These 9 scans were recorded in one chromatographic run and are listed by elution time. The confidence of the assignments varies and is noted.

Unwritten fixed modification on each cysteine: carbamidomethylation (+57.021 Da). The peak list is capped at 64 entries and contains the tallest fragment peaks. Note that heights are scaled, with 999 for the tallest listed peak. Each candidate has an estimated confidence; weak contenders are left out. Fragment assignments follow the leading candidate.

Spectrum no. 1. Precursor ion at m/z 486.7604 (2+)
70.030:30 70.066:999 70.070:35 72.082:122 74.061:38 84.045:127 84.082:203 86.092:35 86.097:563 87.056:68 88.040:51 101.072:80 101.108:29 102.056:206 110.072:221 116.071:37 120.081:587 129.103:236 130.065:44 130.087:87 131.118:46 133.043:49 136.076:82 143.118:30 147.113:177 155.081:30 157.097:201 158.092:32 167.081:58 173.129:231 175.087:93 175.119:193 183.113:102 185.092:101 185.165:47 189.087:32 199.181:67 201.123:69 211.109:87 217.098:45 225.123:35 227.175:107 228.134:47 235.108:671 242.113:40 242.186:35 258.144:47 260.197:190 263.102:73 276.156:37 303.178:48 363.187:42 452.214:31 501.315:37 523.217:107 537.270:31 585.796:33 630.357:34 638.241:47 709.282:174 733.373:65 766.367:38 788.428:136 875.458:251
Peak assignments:
ion	m/z
y1	175.119
y4	501.315
y5	630.357
y7	788.428
y8	875.458
b2	185.092
b3	242.113
y1-NH3	158.092
b2-H2O	167.081
a2	157.097
Imm-P	70.066
Imm-V	72.082
Imm-T	74.061
Imm-E-H2O	84.045
Imm-L/I	86.097
Imm-N	87.056
Imm-E	102.056
Putative IDs:
1) PSGTENIVR	favoured
Neutral mass: 971.506 Da

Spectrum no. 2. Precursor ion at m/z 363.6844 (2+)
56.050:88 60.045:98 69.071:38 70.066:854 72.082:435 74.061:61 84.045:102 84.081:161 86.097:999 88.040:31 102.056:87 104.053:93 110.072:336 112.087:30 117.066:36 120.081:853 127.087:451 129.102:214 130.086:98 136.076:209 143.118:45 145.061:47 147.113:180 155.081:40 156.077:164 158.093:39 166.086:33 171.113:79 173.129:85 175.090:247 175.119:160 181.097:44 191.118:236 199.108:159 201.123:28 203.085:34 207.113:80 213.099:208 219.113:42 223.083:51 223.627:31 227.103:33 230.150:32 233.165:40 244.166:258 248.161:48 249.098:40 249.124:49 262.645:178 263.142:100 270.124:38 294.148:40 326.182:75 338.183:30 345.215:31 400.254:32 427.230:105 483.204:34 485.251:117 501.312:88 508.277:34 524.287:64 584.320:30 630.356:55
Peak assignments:
ion	m/z
y1	156.077
y2	213.099
y3	326.182
y4	427.230
y5	524.287
y5^2+	262.645
b2	203.085
a2	175.090
Imm-P	70.066
Imm-T	74.061
Imm-L/I	86.097
Imm-M	104.053
Imm-H	110.072
Putative IDs:
1) AMPTIGH	favoured
Neutral mass: 725.354 Da

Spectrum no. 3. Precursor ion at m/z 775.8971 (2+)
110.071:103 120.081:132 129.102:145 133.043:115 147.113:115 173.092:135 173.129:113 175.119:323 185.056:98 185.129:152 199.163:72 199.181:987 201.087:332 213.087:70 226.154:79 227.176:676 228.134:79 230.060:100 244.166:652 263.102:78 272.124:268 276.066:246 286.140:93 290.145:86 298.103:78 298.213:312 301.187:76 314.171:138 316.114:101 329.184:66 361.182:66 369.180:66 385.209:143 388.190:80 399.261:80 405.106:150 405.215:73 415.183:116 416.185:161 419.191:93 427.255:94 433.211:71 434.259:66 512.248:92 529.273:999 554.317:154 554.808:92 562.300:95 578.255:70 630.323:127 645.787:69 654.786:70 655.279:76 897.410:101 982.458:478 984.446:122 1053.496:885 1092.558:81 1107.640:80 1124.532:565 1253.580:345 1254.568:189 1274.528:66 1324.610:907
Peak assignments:
ion	m/z
y1	175.119
y2	290.145
y3	361.182
y5	529.273
y6	630.323
y10	982.458
y11	1053.496
y12	1124.532
y13	1253.580
y14	1324.610
b2	227.176
b3	298.213
b4	427.255
y5-NH3	512.248
a2	199.181
a4	399.261
AE-CO internal	173.092
IA internal	185.129
AE internal	201.087
AEA internal	272.124
IAE internal	314.171
IAEA internal	385.209
Putative IDs:
1) IIAEAAN(-17.03)GPTTPAADR	favoured
Neutral mass: 1549.780 Da

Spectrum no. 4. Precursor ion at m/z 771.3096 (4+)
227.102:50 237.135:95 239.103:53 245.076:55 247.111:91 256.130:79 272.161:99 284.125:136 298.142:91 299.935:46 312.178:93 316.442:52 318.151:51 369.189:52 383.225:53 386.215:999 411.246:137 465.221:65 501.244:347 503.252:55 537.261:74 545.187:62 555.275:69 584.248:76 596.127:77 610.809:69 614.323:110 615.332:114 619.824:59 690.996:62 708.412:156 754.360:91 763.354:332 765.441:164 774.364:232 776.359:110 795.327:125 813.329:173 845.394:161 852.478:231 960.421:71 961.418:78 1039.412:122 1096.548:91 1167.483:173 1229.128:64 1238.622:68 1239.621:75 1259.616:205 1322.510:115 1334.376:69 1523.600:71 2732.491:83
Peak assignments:
ion	m/z
y3	386.215
y4	501.244
y5	614.323
y6	774.364
y7	845.394
y8	960.421
y11	1322.510
b2	237.135
b4	465.221
b7	813.329
b9	1039.412
b11	1167.483
b11^2+	584.248
y3-NH3	369.189
b7-H2O	795.327
PE internal	227.102
VTA internal	272.161
PEA internal	298.142
PEAGVT internal	555.275
CCCD internal	596.127
y5 isotope	615.332
y8 isotope	961.418
Putative IDs:
1) VHNNCTSPEAGVTACCCDSDACLDPNR at M+2	probable
Modifications: only the fixed ones | Elemental formula: C117H186N40O48S5 | Explained intensity: 53% | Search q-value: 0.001 | Neutral mass: 3081.209 Da (M+2 peak)

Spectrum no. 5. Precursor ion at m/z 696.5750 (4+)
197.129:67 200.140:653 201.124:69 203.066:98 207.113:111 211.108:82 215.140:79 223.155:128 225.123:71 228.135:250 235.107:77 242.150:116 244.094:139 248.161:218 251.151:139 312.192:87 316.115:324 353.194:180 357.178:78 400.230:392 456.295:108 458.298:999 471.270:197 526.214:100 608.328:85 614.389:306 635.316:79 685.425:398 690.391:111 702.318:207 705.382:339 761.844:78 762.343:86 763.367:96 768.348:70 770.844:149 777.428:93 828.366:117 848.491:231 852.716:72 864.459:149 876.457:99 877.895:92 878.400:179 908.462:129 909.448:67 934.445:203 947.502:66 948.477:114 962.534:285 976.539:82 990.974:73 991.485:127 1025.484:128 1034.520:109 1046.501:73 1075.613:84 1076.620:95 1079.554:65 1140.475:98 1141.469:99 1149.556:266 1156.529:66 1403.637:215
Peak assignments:
ion	m/z
y4	400.230
y5	471.270
y6	608.328
y7	705.382
y7^2+	353.194
y9	948.477
y13	1403.637
y13^2+	702.318
y14^2+	770.844
y15^2+	828.366
y16^2+	877.895
y17^2+	934.445
y18^2+	990.974
b2	228.135
b20^2+	1156.529
y14-H2O^2+	761.844
y14-NH3^2+	762.343
y19-NH3^2+	1046.501
b2-NH3	211.108
a2	200.140
DQL internal	357.178
y16^2+ isotope	878.400
Putative IDs:
1) NLSDEDQLLVDHPQDDNEPHAPGAR at M+1	secure
Modifications: none | Elemental formula: C115H176N36O45 | Explained intensity: 38% | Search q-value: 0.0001 | Neutral mass: 2782.271 Da (M+1 peak)

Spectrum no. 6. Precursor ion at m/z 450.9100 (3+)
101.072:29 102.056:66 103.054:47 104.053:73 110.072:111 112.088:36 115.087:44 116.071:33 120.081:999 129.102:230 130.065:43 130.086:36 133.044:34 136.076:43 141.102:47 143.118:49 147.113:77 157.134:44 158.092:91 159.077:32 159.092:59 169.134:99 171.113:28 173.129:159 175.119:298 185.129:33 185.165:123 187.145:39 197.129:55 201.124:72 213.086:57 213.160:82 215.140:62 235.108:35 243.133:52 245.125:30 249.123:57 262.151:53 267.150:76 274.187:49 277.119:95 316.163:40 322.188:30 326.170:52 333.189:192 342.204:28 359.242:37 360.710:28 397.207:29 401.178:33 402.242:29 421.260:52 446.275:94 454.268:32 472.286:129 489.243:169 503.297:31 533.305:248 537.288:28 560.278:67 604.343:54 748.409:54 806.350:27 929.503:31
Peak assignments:
ion	m/z
y1	175.119
y2	262.151
y4	503.297
b2	197.129
y1-NH3	158.092
y2-NH3	245.125
a2	169.134
Imm-Q	101.072
Imm-H	110.072
Imm-R-NH3	112.088
Putative IDs:
1) PVLADTNHQISR	uncertain
Neutral mass: 1349.708 Da

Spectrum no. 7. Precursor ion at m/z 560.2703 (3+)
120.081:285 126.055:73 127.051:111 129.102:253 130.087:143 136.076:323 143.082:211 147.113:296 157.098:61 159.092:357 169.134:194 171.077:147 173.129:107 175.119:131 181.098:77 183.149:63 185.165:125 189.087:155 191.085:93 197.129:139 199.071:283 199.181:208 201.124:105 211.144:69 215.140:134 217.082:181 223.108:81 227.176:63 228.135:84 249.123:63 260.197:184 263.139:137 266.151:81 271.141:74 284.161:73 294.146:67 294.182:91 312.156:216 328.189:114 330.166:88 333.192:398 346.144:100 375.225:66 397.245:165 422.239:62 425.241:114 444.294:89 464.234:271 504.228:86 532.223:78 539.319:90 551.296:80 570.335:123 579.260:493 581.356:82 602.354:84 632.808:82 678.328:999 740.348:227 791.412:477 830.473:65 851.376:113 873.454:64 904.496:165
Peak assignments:
ion	m/z
y1	175.119
y4	444.294
y5	581.356
y7	873.454
y10^2+	632.808
a2	191.085
Imm-F	120.081
Imm-Y	136.076
Putative IDs:
1) SMPVEFDYEHGLVR	favoured
Neutral mass: 1677.789 Da

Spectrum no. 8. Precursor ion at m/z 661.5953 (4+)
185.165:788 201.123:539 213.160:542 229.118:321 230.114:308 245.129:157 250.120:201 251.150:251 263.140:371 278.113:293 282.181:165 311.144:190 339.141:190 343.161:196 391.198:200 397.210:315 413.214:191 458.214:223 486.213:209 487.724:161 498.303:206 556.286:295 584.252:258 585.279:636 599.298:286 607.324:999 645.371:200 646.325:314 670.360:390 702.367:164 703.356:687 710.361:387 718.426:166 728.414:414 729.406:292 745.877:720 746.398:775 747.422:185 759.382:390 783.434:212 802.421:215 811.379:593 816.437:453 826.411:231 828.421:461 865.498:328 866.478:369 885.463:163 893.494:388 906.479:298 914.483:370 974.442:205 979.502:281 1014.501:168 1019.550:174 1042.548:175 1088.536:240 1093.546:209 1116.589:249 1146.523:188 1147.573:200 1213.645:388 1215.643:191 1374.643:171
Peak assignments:
ion	m/z
y6	702.367
y7	759.382
y10	1116.589
y11	1213.645
y11^2+	607.324
b2	251.150
b5	584.252
b7	811.379
b8	974.442
b8^2+	487.724
Putative IDs:
1) HLDMSINYLTQLPPFIGSMSHLK at M+1	probable
Modifications: none | Elemental formula: C120H188N30O33S2 | Explained intensity: 18% | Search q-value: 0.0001 | Neutral mass: 2642.352 Da (M+1 peak)

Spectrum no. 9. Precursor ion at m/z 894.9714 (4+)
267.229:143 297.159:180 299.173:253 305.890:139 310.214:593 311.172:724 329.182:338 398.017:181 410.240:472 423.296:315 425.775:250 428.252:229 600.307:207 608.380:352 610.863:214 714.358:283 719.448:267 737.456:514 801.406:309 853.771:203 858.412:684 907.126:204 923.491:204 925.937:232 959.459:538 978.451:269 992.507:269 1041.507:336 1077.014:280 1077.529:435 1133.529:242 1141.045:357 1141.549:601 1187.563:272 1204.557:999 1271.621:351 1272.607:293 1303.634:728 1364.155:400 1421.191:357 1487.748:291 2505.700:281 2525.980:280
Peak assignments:
ion	m/z
y4	600.307
y5	714.358
y7	858.412
y8	959.459
y11	1204.557
y12	1303.634
y14	1487.748
y19^2+	1041.507
y20^2+	1077.014
y21^2+	1141.549
y23^2+	1271.621
y25^2+	1364.155
b3	329.182
b4	428.252
b7	737.456
y17-NH3^2+	925.937
b3-H2O	311.172
b4-H2O	410.240
b7-H2O	719.448
IGQ internal	299.173
VPL internal	310.214
PLVI internal	423.296
PLVIGQ internal	608.380
Putative IDs:
1) IQSVPLVIGQFLEAVDQN(+0.98)HAIVGSTTGSNYYVR	uncertain
2) IQSVPLVIGQFLEAVDQ(+0.98)NHAIVGSTTGSNYYVR	outside chance
3) IQSVPLVIGQFLEAVDQNHAIVGSTTGSNYYVR at M+1	outside chance
Neutral mass: 3575.856 Da

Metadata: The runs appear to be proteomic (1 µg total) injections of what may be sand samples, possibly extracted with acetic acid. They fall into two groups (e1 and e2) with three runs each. Digestion was done with trypsin. Fragmentation type: HCD.